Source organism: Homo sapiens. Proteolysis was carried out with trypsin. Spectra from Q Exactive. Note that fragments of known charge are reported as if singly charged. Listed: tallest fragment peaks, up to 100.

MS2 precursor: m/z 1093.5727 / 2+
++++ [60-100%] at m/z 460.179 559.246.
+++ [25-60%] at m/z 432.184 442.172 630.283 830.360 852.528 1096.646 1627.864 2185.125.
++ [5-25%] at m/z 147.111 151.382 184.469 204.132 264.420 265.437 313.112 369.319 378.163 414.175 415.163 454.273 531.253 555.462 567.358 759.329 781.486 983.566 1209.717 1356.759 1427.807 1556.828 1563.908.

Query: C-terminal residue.
That is lysine (K).

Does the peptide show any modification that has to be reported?
Yes, this peptide has cyclisation to pyroglutamate on the N-terminus and oxidation on M9.

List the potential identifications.
[Gln->pyro-Glu]-QNSFVAEAM[Oxidation]LLMATILHLGK - 99%

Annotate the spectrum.
  559.25 b(5)
  460.18 b(4)
  432.18 a(4)
  1096.65 y(10)
  630.28 b(6)
  442.17 b(4)-H2O
  830.36 b(8)
  852.53 y(8)
  1627.86 y(15)
  454.27 y(4)
  313.11 b(3)
  759.33 b(7)
  781.49 y(7)
  1356.76 y(12)
  983.57 y(9)
  1556.83 y(14)
  1427.81 y(13)
  1209.72 y(11)
  567.36 y(5)
  531.25 a(5)
  204.13 y(2)
  147.11 y(1)

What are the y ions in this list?
y1, y2, y4, y5, y7, y8, y9, y10, y11, y12, y13, y14 and y15.

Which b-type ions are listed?
b3, b4, b5, b6, b7 and b8.